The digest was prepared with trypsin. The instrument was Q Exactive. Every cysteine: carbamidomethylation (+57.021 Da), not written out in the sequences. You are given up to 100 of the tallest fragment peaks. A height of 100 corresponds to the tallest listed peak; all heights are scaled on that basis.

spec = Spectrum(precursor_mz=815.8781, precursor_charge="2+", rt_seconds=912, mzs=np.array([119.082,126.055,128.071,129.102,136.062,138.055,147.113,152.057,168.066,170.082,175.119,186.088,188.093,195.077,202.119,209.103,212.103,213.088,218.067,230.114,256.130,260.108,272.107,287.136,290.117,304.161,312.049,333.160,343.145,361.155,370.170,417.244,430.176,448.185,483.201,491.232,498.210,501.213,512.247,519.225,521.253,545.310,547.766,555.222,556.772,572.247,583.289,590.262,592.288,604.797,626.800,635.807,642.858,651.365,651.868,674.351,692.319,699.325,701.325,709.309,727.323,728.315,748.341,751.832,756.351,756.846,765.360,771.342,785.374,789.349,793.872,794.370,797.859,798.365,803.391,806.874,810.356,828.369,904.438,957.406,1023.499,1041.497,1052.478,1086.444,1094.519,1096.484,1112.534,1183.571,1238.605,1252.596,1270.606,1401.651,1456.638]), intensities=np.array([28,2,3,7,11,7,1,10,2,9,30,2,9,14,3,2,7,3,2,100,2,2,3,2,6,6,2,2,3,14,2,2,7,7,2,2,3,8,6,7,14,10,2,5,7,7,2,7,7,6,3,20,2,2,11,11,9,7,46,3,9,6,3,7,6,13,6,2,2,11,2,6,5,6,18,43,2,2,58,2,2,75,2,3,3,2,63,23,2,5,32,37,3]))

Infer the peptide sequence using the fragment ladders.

Since the precursor at m/z 815.8781 has charge 2+, its neutral mass is 1629.742 Da.

y series (read from the C-terminus; start 19.018, water plus a proton):
y1 175.119: +156.101 = R
y2 304.161: +129.042 = E
y3 417.244: +113.083 = L/I
y4 545.310: +128.066 = Q
y5 674.351: +129.041 = E
y6 803.391: +129.040 = E
y7 904.438: +101.047 = T
y8 1041.497: +137.059 = H
y9 1112.534: +71.037 = A
y10 1183.571: +71.037 = A
y11 1270.606: +87.035 = S
y12 1401.651: +131.045 = M
Step from the last y ion to MH+: 229.10 = possibly Q + T

We read the b series from the N-terminus, starting from a proton (1.007):
b2 230.114: +229.107 = possibly Q + T
b3 361.155: +131.041 = M
b4 448.185: +87.030 = S
b5 519.225: +71.040 = A
b6 590.262: +71.037 = A
b7 727.323: +137.061 = H
b8 828.369: +101.046 = T
b9 957.406: +129.037 = E
b10 1086.444: +129.038 = E
b ion 1456.638: +370.194 = a gap, left open
MH+ less water exceeds the last b ion by 156.10, corresponding to R

Result: <gap 229.107>MSAAHTEEQLER, incomplete where a mass is shown. Read L as L or I.

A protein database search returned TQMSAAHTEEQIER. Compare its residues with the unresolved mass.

TQ accounts for the 229.107 gap (calc. 229.106).
The whole peptide comes to 1629.742 Da, against 1629.742 measured.

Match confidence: 99%
Explained peaks: y1 = 175.119; y2 = 304.161; y3 = 417.244; y4 = 545.310; y5 = 674.351; y6 = 803.391; y7 = 904.438; y8 = 1041.497; y8^2 = 521.253; y9 = 1112.534; y9^2 = 556.772; y10 = 1183.571; y10^2 = 592.288; y11 = 1270.606; y11^2 = 635.807; y12 = 1401.651; y12^2 = 701.325; y13^2 = 765.360; b2 = 230.114; b3 = 361.155; b4 = 448.185; b5 = 519.225; b6 = 590.262; b7 = 727.323; b8 = 828.369; b9 = 957.406; b10 = 1086.444; b13 = 1456.638; y2-17 = 287.136; y6-18 = 785.374; y8-18 = 1023.499; y8-18^2 = 512.247; y9-18 = 1094.519; y9-18^2 = 547.766; y10-18^2 = 583.289; y11-18 = 1252.596; y11-18^2 = 626.800; y12-18^2 = 692.319; y13-18^2 = 756.351; y13-17^2 = 756.846; b2-18 = 212.103; b2-17 = 213.088; b3-18 = 343.145; b4-18 = 430.176; b5-18 = 501.213; b6-18 = 572.247; b7-18 = 709.309; b8-18 = 810.356; a2 = 202.119; a3 = 333.160; a5 = 491.232; a7 = 699.325; precursor-18^2 = 806.874; int. AH = 209.103; int. QM = 260.108; int. MSA-18 = 272.107; int. MSA = 290.117; b7+i = 728.315